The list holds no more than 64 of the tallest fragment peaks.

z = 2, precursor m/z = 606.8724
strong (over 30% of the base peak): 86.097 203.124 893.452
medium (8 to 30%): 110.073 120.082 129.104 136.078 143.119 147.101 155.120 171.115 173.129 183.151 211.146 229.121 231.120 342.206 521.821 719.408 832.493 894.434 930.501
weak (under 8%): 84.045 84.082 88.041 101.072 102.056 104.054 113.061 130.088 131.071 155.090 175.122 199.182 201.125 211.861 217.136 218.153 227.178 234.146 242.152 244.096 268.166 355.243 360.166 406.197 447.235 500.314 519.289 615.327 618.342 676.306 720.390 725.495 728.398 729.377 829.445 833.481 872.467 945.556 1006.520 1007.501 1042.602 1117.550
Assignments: {"y2 +SK": 234.15, "y4 +GD": 406.20, "y5 +L": 519.29, "y6 +V": 618.34, "y7 +T": 719.41, "y8 +I": 832.49, "y9 +I": 945.56, "y10 +P": 1042.60, "y10++": 521.82, "b2 +GI": 171.12, "b3 +P": 268.17, "y1-H2O": 129.10, "y1-NH3": 130.09, "a2": 143.12, "imm. K-NH3": 84.08, "imm. L/I": 86.10, "imm. D": 88.04}
What it could be:
1) GIPIITVLGDSK, confident
PTMs: none
Theoretical neutral mass: 1211.7125 Da
Precursor error: +14.6 ppm
Share of listed intensity explained: 37%
Bonds covered: 8 of 11
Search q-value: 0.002
Protein's organism: Homo sapiens
Measured neutral mass: 1211.730 Da
Peptide ends: one end was not made by the enzyme

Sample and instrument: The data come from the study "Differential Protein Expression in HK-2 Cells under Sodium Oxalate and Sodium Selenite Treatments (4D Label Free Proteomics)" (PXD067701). Sample source (organism): Homo sapiens. Experimental condition: strain: HK-2; material: cells. Protein cleavage by trypsin. These are HCD spectra acquired on Q Exactive.